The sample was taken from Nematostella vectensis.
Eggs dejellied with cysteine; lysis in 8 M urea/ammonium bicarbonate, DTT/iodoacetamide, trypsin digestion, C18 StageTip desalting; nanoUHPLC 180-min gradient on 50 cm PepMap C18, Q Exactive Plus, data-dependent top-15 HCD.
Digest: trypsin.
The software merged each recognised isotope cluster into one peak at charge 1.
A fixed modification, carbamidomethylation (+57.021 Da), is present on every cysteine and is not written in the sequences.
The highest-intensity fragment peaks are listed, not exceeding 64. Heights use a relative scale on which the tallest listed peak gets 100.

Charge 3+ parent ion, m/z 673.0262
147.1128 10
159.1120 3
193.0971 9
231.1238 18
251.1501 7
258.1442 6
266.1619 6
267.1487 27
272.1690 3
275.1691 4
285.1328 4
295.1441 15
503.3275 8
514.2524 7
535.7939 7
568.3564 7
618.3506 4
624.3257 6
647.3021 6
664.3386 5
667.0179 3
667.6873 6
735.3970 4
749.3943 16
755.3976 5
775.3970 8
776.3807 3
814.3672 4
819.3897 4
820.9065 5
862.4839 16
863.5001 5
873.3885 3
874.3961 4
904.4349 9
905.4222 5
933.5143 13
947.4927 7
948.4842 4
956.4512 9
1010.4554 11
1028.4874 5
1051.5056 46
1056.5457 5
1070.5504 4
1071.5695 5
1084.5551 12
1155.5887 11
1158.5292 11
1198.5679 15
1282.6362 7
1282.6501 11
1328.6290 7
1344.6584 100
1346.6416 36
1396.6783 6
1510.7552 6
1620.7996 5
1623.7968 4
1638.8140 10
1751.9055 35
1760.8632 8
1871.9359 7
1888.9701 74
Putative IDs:
1. KHLEINPDHAIMDSLRK	99%
Modified residues: none | Formula: C87H145N27O26S | Backbone bonds with an ion: 13 of 16 | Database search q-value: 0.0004 | Measured neutral mass: 2016.057 Da
Matched peaks: 147.1128 [y1]; 266.1619 [b2]; 503.3275 [y4]; 535.7939 [y9 2+]; 618.3506 [y5]; 667.0179 [precursor-H2O 3+]; 749.3943 [y6]; 755.3976 [y13 2+]; 862.4839 [y7]; 933.5143 [y8]; 947.4927 [b8]; 1084.5551 [b9]; 1155.5887 [b10]; 1282.6501 [y11]; 1396.6783 [y12]; 1620.7996 [y14-H2O]; 1638.8140 [y14]; 1751.9055 [y15]; 1871.9359 [y16-NH3]; 1888.9701 [y16]